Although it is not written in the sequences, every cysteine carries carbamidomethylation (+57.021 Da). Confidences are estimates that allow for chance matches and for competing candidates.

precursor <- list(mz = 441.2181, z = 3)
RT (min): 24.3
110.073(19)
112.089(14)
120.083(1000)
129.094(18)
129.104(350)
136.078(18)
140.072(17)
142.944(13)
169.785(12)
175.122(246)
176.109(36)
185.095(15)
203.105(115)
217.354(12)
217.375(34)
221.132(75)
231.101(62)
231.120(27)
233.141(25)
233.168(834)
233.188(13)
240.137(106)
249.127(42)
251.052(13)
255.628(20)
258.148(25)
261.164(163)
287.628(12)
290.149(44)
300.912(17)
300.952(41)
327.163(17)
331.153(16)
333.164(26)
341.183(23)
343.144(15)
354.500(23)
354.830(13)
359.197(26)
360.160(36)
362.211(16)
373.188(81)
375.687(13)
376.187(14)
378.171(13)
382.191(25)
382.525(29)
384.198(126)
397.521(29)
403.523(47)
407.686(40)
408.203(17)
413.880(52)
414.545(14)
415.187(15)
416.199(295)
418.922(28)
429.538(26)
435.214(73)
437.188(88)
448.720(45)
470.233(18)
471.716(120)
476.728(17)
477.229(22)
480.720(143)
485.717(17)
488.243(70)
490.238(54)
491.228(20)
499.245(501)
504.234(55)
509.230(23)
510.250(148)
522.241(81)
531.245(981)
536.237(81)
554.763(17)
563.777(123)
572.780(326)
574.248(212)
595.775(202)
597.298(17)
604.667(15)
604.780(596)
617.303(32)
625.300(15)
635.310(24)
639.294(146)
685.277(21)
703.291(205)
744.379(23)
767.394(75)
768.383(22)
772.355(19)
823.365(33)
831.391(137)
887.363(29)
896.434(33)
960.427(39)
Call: LFTEKEHM(ox)DR
Conf.: almost certain
PTMs: oxidation on M8; Molecular formula: C56H88N16O19S; Precursor mass error: +14.5 ppm; Intensity explained: 82%; Backbone bonds with an ion: 9 of 9; From protein: D-alanine aminotransferase (dat, A0A1D2L7U6); Location: 41-50; Taxon: Brochothrix thermosphacta; Stretches of unproven order: none
Ions assigned: y1 +R = 175.122, y2 +D = 290.149, y3 +M(ox) = 437.188, y4 +H = 574.248, y4 2+ = 287.628, y5 +E = 703.291, y6 +K = 831.391, y6 2+ = 416.199, y7 +E = 960.427, y7 2+ = 480.720, y8 2+ +T = 531.245, y8 3+ = 354.500, y9 2+ +F = 604.780, y9 3+ = 403.523, b2 +LF = 261.164, b3 +T = 362.211, y3-CH4SO = 373.188, y4-CH4SO = 510.250, y4-CH4SO 2+ = 255.628, y5-CH4SO = 639.294, y5-H2O = 685.277, y5-H2O 2+ = 343.144, y6-CH4SO = 767.394, y6-CH4SO 2+ = 384.198, y6-NH3 2+ = 407.686, y7-CH4SO = 896.434, y7-CH4SO 2+ = 448.720, y7-H2O 2+ = 471.716, y8-CH4SO 2+ = 499.245, y8-H2O 2+ = 522.241, y9-CH4SO 2+ = 572.780, y9-H2O 2+ = 595.775, a2 = 233.168, precursor-H2O 3+ = 435.214, internal TE-CO = 203.105, internal FT-CO = 221.132, internal TE = 231.101, internal EK-H2O = 240.137, internal FT = 249.127, internal EK = 258.148, internal TEK = 359.197, internal FTE-H2O = 360.160, internal FTE = 378.171, internal TEKE = 488.243, Imm-H = 110.073, Imm-R-NH3 = 112.089, Imm-F = 120.083

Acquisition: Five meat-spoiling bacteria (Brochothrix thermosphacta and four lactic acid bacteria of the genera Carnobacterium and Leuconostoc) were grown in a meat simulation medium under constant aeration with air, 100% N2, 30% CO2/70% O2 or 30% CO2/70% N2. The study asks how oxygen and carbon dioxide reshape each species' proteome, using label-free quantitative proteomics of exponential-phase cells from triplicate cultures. Sample details: material: bacterial cells; medium: meat simulation medium; time: exponential growth phase. The enzyme used for digestion was trypsin. MS/MS on Q Exactive HF-X, fragmentation by HCD.